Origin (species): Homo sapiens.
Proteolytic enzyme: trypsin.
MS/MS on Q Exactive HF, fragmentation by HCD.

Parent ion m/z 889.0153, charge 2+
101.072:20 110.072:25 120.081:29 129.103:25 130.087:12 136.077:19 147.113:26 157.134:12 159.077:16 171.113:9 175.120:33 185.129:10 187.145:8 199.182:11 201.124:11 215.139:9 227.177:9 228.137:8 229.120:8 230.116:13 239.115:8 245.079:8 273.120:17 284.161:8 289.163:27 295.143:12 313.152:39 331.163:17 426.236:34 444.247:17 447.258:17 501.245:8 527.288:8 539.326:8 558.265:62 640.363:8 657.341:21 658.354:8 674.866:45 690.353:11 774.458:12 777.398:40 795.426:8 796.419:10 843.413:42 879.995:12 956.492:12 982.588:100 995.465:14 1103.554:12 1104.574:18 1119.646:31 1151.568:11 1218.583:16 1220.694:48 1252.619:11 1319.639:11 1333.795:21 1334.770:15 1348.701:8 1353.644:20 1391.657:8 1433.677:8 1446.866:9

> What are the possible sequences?
SAATLITHPFHVITLR (confidence 99%)

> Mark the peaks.
ion	m/z
y8	982.588
y10	1220.694
b4-H2O	313.152
b5-H2O	426.236
y1	175.120
y9	1119.646
F immonium	120.081
H immonium	110.072
b4	331.163
b5	444.247
b2	159.077
b3	230.116
y13 2+	774.458
internal LI-CO	199.182
y12	1446.866
internal TL	215.139
internal LI	227.177
b6-H2O	539.326
b7-H2O	640.363
internal TH	239.115
internal TL-CO	187.145

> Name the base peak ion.
m/z 982.588 is assigned as y8, that is, the last 8 residues (PFHVITLR), charge 1+.

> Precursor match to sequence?
Using the theoretical m/z of 889.0096, one obtains an error of +6.4 ppm.